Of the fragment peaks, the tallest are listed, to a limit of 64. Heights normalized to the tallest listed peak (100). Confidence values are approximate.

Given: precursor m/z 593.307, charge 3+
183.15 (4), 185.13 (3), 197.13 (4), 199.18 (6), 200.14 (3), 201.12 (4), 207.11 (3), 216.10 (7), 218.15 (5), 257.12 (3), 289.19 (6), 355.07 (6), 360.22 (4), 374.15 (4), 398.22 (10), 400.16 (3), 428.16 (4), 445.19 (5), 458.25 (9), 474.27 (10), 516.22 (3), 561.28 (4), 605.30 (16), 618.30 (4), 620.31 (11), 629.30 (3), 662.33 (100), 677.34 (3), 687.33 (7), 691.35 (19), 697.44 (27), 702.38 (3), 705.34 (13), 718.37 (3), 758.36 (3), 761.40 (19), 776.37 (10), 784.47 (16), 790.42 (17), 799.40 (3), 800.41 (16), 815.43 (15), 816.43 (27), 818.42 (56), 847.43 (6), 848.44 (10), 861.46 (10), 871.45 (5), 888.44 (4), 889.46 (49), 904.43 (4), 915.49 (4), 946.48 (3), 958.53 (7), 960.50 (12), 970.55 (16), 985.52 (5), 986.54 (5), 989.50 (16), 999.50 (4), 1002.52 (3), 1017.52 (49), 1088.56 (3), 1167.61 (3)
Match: LFHYGSLAAGVGMNAAAK (secure)
Bond coverage: 14 of 17; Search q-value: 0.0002; Species: Saccharomyces cerevisiae; Order not shown by the fragments: L1-H3, A17-K18
What each peak is: 185.13 is int(LA), 200.14 is y2-H2O, 201.12 is y2-NH3, 218.15 is y2, 257.12 is int(NAA), 289.19 is y3, 360.22 is y4, 374.15 is int(GMNA), 398.22 is b3, 445.19 is int(HYGS), 474.27 is y5, 561.28 is b4, 605.30 is y6, 618.30 is b5, 662.33 is y7, 677.34 is a6, 687.33 is b6-H2O, 705.34 is b6, 761.40 is y8, 790.42 is a7, 800.41 is b7-H2O, 818.42 is b7, 861.46 is a8, 871.45 is b8-H2O, 889.46 is b8, 960.50 is b9, 999.50 is b10-H2O, 1017.52 is b10

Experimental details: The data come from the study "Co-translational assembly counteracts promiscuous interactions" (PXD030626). Species sampled: Saccharomyces cerevisiae. Digestion of the proteins employed trypsin. Acquired on Orbitrap Fusion Lumos. Fragment peaks have been charge-reduced to 1+ wherever their charge could be determined.